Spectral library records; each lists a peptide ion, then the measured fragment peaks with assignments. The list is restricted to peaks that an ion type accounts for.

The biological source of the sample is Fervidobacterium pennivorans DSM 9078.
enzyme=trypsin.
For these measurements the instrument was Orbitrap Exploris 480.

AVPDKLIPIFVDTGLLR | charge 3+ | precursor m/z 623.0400
120.081 (Intensität 533) imm(F) / 143.118 (Intensität 999) a2+ / 171.113 (Intensität 308) b2+ / 175.119 (Intensität 129) y1+ / 183.149 (Intensität 209) int IP-CO
211.144 (Intensität 127) int IP / 213.086 (Intensität 82) int PD / 341.182 (Intensität 220) int PDK / 454.267 (Intensität 342) int PDKL / 458.309 (Intensität 170) y4+
559.355 (Intensität 469) y5+ / 567.349 (Intensität 320) int PDKLI / 656.373 (Intensität 66) y6-H2O+ / 664.402 (Intensität 135) int PDKLIP / 674.382 (Intensität 678) y6+
737.460 (Intensität 98) b7+ / 773.450 (Intensität 416) y7+ / 920.518 (Intensität 488) y8+ / 947.589 (Intensität 60) b9+ / 1033.609 (Intensität 63) y9+
1130.654 (Intensität 759) y10+ / 1243.740 (Intensität 89) y11+
Est. probability: 99%

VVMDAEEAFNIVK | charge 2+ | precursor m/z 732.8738
120.081 (Intensität 449) imm(F) / 129.102 (Intensität 776) y1-H2O+ / 130.086 (Intensität 105) y1-NH3+ / 147.113 (Intensität 180) y1+ / 171.149 (Intensität 999) a2+
199.144 (Intensität 613) b2+ / 228.134 (Intensität 83) int NI / 246.182 (Intensität 102) y2+ / 247.075 (Intensität 139) int MD / 318.111 (Intensität 117) int MDA
473.310 (Intensität 105) y4+ / 620.370 (Intensität 145) y5+ / 691.411 (Intensität 136) y6+ / 820.453 (Intensität 174) y7+ / 949.510 (Intensität 180) y8+
1020.530 (Intensität 255) y9+ / 1135.562 (Intensität 327) y10+ / 1266.607 (Intensität 445) y11+
Est. probability: 99%

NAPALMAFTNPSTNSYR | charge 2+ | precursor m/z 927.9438
120.081 (Intensität 85) imm(F) / 141.102 (Intensität 197) int AP-CO / 158.092 (Intensität 214) a2+ / 169.097 (Intensität 616) int AP / 175.119 (Intensität 105) y1+
186.087 (Intensität 185) b2+ / 282.181 (Intensität 616) int PAL / 283.143 (Intensität 189) b3+ / 337.150 (Intensität 166) b4-NH3+ / 354.177 (Intensität 204) b4+
413.221 (Intensität 142) int PALM / 439.268 (Intensität 75) a5+ / 450.235 (Intensität 97) b5-NH3+ / 467.261 (Intensität 153) b5+ / 484.259 (Intensität 159) int PALMA
598.302 (Intensität 94) b6+ / 669.339 (Intensität 67) b7+ / 807.366 (Intensität 62) y7-NH3+ / 824.388 (Intensität 822) y7+ / 835.403 (Intensität 80) y15++
938.430 (Intensität 415) y8+ / 1039.478 (Intensität 670) y9+ / 1186.547 (Intensität 806) y10+ / 1257.583 (Intensität 999) y11+ / 1388.626 (Intensität 775) y12+
1501.709 (Intensität 224) y13+ / 1572.747 (Intensität 109) y14+ / 1669.811 (Intensität 143) y15+
Est. probability: 99%

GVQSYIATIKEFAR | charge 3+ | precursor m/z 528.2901
120.081 (Intensität 198) imm(F) / 129.102 (Intensität 999) a2+ / 136.075 (Intensität 212) imm(Y) / 157.097 (Intensität 154) b2+ / 175.119 (Intensität 73) y1+
468.270 (Intensität 108) y8++ / 522.268 (Intensität 84) y4+ / 524.812 (Intensität 73) y9++ / 650.361 (Intensität 167) y5+ / 705.375 (Intensität 104) y12-NH3++
763.447 (Intensität 74) y6+ / 864.495 (Intensität 150) y7+ / 935.530 (Intensität 238) y8+ / 1048.607 (Intensität 88) y9+
Est. probability: 99%